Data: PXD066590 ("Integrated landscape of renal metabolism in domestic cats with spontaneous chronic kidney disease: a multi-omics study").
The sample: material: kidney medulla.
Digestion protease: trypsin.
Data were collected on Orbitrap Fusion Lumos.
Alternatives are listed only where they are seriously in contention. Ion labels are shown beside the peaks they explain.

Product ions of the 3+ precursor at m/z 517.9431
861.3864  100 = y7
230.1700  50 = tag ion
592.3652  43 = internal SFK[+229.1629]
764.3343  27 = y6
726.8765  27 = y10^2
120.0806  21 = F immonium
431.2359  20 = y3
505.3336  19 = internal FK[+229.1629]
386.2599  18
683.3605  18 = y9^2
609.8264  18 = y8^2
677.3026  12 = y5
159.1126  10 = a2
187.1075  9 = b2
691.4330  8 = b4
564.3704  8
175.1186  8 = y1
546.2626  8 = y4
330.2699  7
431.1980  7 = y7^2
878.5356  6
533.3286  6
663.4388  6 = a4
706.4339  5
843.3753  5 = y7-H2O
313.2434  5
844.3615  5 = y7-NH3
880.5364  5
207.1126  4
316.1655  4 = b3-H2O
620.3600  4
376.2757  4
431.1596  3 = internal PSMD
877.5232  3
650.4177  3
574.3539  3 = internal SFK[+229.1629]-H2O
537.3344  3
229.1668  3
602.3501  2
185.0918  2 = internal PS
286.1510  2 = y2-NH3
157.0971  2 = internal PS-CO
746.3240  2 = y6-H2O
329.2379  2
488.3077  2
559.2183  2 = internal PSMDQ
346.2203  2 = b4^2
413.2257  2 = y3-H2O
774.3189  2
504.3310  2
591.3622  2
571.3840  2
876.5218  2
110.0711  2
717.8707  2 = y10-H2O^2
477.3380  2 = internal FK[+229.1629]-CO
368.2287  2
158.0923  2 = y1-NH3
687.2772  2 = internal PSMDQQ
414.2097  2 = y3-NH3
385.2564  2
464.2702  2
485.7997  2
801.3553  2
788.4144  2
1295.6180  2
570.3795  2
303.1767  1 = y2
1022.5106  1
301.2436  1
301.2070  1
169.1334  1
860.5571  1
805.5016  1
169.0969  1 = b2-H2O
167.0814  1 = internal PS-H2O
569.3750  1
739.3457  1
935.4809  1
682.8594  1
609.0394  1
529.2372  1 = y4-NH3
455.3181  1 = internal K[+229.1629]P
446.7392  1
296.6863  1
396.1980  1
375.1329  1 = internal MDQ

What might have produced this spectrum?
VSFK[+229.1629]PSMDQQR, probability 99%

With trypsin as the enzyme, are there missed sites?
None were missed.